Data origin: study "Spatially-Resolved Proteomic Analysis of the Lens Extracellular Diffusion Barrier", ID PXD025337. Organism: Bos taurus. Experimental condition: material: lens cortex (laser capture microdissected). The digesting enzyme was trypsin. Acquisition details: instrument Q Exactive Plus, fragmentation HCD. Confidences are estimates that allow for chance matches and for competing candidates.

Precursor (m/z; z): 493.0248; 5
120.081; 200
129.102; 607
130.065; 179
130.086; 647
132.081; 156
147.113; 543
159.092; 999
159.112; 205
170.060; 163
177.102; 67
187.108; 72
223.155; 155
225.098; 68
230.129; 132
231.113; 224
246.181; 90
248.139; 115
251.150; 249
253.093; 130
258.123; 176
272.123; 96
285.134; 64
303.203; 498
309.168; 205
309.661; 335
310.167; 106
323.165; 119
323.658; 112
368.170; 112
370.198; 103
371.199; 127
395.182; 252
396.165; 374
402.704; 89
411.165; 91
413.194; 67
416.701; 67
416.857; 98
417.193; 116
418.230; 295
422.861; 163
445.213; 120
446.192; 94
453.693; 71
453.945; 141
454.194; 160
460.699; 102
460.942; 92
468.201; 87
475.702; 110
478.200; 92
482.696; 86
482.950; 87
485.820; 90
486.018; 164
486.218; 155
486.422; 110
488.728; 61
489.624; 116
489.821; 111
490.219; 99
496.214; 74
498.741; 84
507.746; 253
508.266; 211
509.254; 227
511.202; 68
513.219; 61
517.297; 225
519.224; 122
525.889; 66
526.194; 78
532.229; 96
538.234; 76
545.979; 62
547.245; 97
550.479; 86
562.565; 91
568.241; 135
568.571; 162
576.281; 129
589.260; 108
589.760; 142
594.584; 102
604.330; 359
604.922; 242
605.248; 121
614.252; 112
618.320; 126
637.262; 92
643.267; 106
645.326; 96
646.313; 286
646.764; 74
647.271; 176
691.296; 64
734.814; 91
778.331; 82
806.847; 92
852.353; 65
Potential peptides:
1. QFHLHWGSSDDHGSEHSVDGVK (very high)
PTMs: none
Mass error: +1.3 ppm
Share of listed intensity explained: 64%
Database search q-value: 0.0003
Protein: Carbonic anhydrase 3 (CA3, Q3SZX4)
Neutral mass: 2460.088 Da
Annotation: 120.081 imm(F) | 129.102 y1-18 | 130.086 y1-17 | 147.113 y1 | 159.092 imm(W) | 159.112 int. SV-28 | 187.108 int. SV | 223.155 int. HL-28 | 225.098 int. HS | 246.181 y2 | 248.139 a2 | 251.150 int. HL | 253.093 int. DH | 258.123 b2-18 | 272.123 int. VDG | 285.134 int. FH | 303.203 y3 | 323.165 b5-18^2+ | 323.658 b5-17^2+ | 371.199 y7^2+ | 395.182 b3-18 | 396.165 b3-17 | 411.165 int. HGSE | 413.194 b3 | 416.701 b6-17^2+ | 418.230 y4 | 422.861 y12^3+ | 445.213 b7-17^2+ | 468.201 int. HWGS | 488.728 b8-17^2+ | 489.624 precursor-17^5+ | 489.821 precursor-17^5+ isotope | 490.219 y14^3+ | 498.741 y10-18^2+ | 507.746 y10^2+ | 508.266 b4-18 | 509.254 b4-17 | 517.297 y5 | 519.224 y15^3+ | 538.234 y16^3+ | 576.281 y11^2+ | 589.260 b10-18^2+ | 589.760 b10-17^2+ | 604.330 y6 | 645.326 b5-18 | 646.313 b5-17 | 647.271 b11-17^2+ | 691.296 y13^2+ | 734.814 y14^2+ | 778.331 y15^2+ | 806.847 y16^2+ | 852.353 b15-17^2+